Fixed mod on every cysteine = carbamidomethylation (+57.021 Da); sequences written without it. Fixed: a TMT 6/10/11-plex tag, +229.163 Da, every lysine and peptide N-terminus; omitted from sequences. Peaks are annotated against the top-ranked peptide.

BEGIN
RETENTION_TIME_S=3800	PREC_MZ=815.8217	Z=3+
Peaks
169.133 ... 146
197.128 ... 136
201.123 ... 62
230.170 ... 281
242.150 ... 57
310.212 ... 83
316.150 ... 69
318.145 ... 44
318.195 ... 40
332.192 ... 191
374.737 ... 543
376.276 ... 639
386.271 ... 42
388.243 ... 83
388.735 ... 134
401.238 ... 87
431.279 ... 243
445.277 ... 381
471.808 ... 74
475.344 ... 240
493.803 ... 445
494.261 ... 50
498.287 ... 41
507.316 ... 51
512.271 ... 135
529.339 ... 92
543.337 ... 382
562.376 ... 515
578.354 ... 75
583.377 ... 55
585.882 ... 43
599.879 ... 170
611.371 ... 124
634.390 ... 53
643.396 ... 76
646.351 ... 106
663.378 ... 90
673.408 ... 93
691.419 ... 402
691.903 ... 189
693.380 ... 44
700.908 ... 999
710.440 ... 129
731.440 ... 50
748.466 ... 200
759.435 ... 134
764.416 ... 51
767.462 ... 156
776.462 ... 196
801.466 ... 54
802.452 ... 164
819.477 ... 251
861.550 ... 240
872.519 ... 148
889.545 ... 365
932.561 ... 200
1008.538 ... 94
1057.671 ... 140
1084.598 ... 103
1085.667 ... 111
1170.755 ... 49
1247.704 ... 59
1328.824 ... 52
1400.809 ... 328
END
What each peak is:
700.908  b10^2+
376.276  y1
562.376  y3
493.803  b6^2+
691.419  y4
543.337  b7^2+
445.277  b5^2+
889.545  b5
1400.809  b10
230.170  intact tag
819.477  y5
475.344  y2
861.550  a5
932.561  y6
748.466  a4
776.462  b4
332.192  b3^2+
691.903  b10-18^2+
599.879  b8^2+
802.452  y5-17
872.519  b5-17
169.133  PV-28 internal
1057.671  a7
197.128  PV internal
512.271  PVLSD internal
388.735  b4^2+
759.435  b4-17
1085.667  b7
646.351  b3-17
673.408  y4-18
663.378  b3
401.238  y5-18^2+
310.212  IPV internal
643.396  b9^2+
316.150  LSD internal
201.123  LS internal
1247.704  y9
242.150  LQ internal
801.466  y5-18
634.390  b9-18^2+
386.271  b1
Possible identities:
1. RYNIIPVLSDILQESVK (secure, 99%)
PTMs: only the fixed ones
Monoisotopic mass: 2444.4408 Da
Precursor mass error: +1.0 ppm
Intensity explained: 79%
Bonds covered: 15 of 16
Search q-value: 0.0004
Source protein: V-type proton ATPase subunit H (Atp6v1h, A0A8I5ZWI2)
Position in protein: 262-278
Taxon: Rattus norvegicus
Neutral mass: 2444.443 Da
Probable second peptide in the scan: GPNIVGPYGILQPFADAMK [z=3] - b3 498.287, y2 507.316, y3 578.354, b4 611.371, y4 693.380, b5 710.440, y5 764.416, b6 767.462, y7 1008.538, b9 1084.598

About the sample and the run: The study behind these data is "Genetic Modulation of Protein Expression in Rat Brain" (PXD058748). Derived from Rattus norvegicus. Sample details: material: whole brain. Proteins were subjected to digestion with trypsin. Data were collected with HCD fragmentation on Orbitrap Fusion.